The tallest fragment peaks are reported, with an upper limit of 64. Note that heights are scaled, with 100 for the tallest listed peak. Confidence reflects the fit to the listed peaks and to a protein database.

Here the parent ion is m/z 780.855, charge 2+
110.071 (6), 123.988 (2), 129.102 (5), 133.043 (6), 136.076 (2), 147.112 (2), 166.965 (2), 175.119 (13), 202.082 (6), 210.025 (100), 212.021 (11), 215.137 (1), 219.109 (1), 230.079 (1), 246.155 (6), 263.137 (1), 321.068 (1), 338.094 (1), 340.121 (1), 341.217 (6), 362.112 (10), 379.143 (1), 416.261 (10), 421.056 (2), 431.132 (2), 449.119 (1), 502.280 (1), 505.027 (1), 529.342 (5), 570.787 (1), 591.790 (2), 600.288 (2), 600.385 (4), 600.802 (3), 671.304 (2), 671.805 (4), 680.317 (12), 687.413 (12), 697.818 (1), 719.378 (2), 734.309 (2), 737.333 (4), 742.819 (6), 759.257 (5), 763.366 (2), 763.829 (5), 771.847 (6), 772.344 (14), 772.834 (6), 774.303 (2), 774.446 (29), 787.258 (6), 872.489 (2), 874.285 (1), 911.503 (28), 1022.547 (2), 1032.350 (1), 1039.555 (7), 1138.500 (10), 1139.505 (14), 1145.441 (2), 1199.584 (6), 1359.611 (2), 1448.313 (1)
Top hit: SNC[Carbamidomethyl]C[Carbamidomethyl]QHSSALGLAR, probability 99%
Elemental formula: C60H101N23O22S2; Calculated monoisotopic mass: 1559.6933 Da; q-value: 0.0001; Order not fixed by the main ion series: G11-L12
Interpreted peaks:
110.071: imm. H
133.043: imm. C(cam)
175.119: y1
202.082: b2
246.155: y2
321.068: int. C[Carbamidomethyl]C[Carbamidomethyl]
362.112: b3
416.261: y4
529.342: y5
591.790: y11-NH3(2+)
600.385: y6
671.304: y12-H2O(2+)
671.805: y12-NH3(2+)
680.317: y12(2+)
687.413: y7
737.333: y13(2+)
771.847: p-H2O(2+)
772.344: p-NH3(2+)
774.446: y8
787.258: b6
874.285: b7
911.503: y9
1022.547: y10-NH3
1032.350: b9
1039.555: y10
1145.441: b10
1199.584: y11
1359.611: y12

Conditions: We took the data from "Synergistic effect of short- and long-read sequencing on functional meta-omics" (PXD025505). The study compares short-read, long-read and hybrid metagenomic assemblies for gene and protein prediction. For one human fecal sample from a healthy volunteer, metatranscriptomic and metaproteomic data were used to check the metagenome-based protein predictions. The single metaproteomic run is searched against the predicted protein databases. Conditions of this sample: organism: human gut metagenome; material: feces; clinical group: healthy; extract: protein fraction from sequential DNA/RNA/protein extraction, in-gel tryptic digest. The protein sample was treated with trypsin for digestion. Acquisition instrument: Q Exactive HF.